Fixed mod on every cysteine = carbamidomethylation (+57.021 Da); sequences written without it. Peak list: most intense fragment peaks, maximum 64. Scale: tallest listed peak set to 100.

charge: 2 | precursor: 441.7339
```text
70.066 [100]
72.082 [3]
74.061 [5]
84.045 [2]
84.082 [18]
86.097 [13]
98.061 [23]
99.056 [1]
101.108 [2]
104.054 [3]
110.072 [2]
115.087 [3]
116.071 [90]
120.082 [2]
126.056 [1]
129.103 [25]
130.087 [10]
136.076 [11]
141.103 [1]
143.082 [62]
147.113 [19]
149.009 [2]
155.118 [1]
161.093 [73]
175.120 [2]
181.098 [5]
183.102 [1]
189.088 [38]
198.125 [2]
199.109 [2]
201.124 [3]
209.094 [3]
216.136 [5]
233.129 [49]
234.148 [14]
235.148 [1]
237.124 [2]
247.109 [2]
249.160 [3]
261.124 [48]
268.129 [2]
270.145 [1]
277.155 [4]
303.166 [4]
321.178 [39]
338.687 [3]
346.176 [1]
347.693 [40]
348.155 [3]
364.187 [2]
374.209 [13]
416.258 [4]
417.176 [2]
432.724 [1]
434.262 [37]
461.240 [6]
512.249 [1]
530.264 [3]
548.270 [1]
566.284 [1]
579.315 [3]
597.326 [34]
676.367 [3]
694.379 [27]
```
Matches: {"STPYLSSK": "99%"}
Precursor mass error: +4.3 ppm
Intensity explained: 75%
From protein: Putative hydroxylamine oxidoreductase hao (hao_2, A0A2C9CG41)
Residues: 133-140
Species: Kuenenia stuttgartiensis
What each peak is:
70.066: Imm-P
161.093: a2
233.129: PY-CO internal
261.124: PY internal
347.693: y6^2
321.178: y3
189.088: b2
434.262: y4
597.326: y5
694.379: y6
129.103: y1-H2O
147.113: y1
84.082: Imm-K-NH3
234.148: y2
374.209: PYL internal
86.097: Imm-L/I
136.076: Imm-Y
130.087: y1-NH3
461.240: PYLS internal
181.098: TP-H2O internal
216.136: y2-H2O
74.061: Imm-T
277.155: YL internal
303.166: y3-H2O
579.315: y5-H2O
249.160: YL-CO internal
201.124: LS internal
338.687: y6-H2O^2
676.367: y6-H2O
268.129: b3-H2O
364.187: YLS internal
199.109: TP internal
101.108: Imm-K
548.270: PYLSS internal
432.724: parent-H2O^2
346.176: YLS-H2O internal

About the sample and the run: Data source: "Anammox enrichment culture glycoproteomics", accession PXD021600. The study's record names Candidatus Kuenenia stuttgartensis and Candidatus Brocadia sapporoensis. Recorded for this sample: material: enrichment culture biomass. Enzyme used for proteolysis: trypsin. Instrument: Q Exactive (fragmentation by HCD).